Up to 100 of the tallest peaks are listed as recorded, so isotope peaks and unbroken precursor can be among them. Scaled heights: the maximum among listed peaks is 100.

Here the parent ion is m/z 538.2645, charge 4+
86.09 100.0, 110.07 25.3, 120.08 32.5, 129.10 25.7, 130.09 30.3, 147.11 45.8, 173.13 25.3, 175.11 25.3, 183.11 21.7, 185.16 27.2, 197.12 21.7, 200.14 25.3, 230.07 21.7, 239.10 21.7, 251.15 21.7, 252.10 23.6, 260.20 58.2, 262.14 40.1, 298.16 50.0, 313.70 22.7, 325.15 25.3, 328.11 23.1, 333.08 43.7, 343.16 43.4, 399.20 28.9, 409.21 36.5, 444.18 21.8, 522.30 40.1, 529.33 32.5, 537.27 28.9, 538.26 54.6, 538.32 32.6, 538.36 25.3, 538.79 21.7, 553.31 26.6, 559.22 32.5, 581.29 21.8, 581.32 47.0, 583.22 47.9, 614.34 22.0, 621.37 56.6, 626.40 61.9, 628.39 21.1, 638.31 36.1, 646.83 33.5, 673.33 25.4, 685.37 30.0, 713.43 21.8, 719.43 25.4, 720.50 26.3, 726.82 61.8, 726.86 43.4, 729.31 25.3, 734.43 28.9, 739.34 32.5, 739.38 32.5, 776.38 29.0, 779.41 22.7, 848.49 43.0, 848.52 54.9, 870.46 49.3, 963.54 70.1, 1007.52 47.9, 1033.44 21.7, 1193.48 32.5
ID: VDSPVTVC[+57.0215]GDIHGQFYDLK - fairly confident
Calculated mass: 2149.0150 Da
Matched intensity: 24%
Backbone bonds with an ion: 8 of 18
Source protein: Serine/threonine-protein phosphatase 4 catalytic subunit (PPP4C, P60510)
Residues: 45-63
Species: Homo sapiens
Order not fixed by the main ion series: V1-P4, V5-T6, G9-I11, H12-Q14, F15-D17
Peak labels: 120.08 -> imm(F); 129.10 -> y(1)-H2O; 130.09 -> y(1)-NH3; 147.11 -> y(1); 260.20 -> y(2); 399.20 -> b(4); 538.26 -> parent⁴⁺; 581.29 -> b(6)-H2O; 638.31 -> y(11)-NH3²⁺; 646.83 -> y(11)²⁺; 685.37 -> y(5); 726.82 -> y(12)²⁺; 776.38 -> y(13)²⁺; 1007.52 -> y(8)

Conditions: Sampled organism(s): Homo sapiens. Conditions of this sample: strain: 414C2 induced pluripotent stem cell line; material: cells. Digest: trypsin. Instrument of acquisition: TripleTOF 5600.